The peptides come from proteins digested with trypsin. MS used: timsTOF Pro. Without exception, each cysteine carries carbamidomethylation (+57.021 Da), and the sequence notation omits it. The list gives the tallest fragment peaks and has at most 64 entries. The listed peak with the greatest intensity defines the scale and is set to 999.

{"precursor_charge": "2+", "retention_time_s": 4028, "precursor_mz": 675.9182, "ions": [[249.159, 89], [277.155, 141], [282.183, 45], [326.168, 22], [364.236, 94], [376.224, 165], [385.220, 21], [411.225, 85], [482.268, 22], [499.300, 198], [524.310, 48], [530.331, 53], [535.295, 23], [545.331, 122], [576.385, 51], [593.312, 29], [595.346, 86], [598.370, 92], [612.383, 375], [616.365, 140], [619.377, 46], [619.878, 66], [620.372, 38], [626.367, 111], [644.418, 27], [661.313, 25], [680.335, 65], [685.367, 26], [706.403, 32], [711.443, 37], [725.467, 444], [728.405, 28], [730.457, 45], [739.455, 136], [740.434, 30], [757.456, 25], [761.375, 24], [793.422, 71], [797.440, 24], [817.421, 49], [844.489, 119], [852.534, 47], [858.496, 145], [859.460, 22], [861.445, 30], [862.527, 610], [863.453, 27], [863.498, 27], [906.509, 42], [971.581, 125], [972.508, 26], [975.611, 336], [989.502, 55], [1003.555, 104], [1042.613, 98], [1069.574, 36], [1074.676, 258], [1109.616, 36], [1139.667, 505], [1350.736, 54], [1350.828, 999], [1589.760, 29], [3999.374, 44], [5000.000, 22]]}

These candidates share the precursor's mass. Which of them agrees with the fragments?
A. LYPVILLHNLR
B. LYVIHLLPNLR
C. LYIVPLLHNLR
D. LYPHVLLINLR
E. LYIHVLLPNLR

B, namely LYVIHLLPNLR. b and y ions matched: 3 for A, 12 for B, 4 for C, 3 for D and 9 for E.

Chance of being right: 0.99
Ions assigned: a2 249.159, b2 277.155, int. IHL 364.236, b3 376.224, y3-NH3 385.220, y4 499.300, a5 598.370, y5 612.383, y10++ 619.377, y10++ iso1 619.878, b5 626.367, y6 725.467, b6 739.455, b7 852.534, y7 862.527, y8 975.611, y9 1074.676, precursor 1350.828